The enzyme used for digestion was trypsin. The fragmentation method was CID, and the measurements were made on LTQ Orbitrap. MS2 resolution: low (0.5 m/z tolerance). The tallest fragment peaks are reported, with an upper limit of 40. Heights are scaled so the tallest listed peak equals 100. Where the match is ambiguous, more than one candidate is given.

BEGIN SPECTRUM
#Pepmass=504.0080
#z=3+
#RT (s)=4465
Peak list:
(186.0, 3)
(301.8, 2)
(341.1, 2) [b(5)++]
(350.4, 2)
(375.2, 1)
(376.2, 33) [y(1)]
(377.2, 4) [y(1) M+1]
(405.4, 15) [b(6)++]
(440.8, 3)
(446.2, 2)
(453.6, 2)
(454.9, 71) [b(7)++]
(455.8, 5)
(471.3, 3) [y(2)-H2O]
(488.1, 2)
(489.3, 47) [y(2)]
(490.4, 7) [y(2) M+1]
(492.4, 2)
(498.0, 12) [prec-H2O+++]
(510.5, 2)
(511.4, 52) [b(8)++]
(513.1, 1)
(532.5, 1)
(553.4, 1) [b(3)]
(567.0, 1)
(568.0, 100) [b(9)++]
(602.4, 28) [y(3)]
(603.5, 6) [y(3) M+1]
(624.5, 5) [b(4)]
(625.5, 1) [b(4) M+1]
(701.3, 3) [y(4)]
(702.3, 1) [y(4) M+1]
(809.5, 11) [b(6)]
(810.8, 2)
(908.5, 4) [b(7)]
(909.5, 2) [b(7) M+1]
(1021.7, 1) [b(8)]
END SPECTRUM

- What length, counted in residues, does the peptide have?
  Residue count: 10.

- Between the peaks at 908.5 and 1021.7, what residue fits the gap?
  A difference of 113.2 is observed; it matches leucine or isoleucine (L/I), residue mass 113.1.

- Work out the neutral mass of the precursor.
  It is 1509.002 Da, since (m/z − 1.00728) × 3 gives that value.

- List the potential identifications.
  (+229.16)-LPLAGQVLLK(+229.16) (confident, 99%)

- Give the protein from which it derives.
  Insulin-like growth factor 2 mRNA-binding protein 2 (IGF2BP2, Q9Y6M1), residues 28 to 37.

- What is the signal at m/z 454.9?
  The ion at m/z 454.9 is b(7)++, corresponding to the first 7 residues (LPLAGQV), charge 2+.

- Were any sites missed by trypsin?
  None.

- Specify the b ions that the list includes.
  b3, b4, b5, b6, b7, b8 and b9.